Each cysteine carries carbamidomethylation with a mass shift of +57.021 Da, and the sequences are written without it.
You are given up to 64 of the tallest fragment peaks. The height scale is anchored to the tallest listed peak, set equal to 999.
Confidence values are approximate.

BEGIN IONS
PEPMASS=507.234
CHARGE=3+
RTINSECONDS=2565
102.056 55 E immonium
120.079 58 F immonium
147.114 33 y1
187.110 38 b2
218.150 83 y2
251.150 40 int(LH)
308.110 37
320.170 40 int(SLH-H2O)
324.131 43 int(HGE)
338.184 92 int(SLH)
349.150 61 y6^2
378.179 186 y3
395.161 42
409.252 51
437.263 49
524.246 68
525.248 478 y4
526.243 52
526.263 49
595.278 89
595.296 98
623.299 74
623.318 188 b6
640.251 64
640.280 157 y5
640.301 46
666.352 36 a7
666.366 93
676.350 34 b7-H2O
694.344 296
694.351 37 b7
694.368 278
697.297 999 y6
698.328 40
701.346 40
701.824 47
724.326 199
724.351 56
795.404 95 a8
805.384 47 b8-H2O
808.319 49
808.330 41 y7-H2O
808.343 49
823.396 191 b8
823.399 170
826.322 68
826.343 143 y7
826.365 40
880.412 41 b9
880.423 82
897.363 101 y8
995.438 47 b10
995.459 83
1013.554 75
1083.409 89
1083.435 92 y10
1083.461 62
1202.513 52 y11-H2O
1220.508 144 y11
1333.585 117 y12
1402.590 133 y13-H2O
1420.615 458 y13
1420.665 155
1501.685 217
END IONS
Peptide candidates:
#1 VSLHGEAEGDFCAK - very strong, 99%
Calculated monoisotopic mass: 1518.6773 Da; Backbone bonds with an ion: 12 of 13; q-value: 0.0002; From protein: Carbonic anhydrase (D915_008291, A0A4E0R4A4); Residues: 103-116; Protein's organism: Fasciola hepatica; Order not fixed by the main ion series: G5-E6

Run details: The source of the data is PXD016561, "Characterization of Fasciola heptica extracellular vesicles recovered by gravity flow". Species of origin: Fasciola hepatica. Sample details: material: extracellular vesicles from excretory-secretory products; time: adult stage, 5 h culture; extract: gravity flow dialysis isolation. The protease used was trypsin.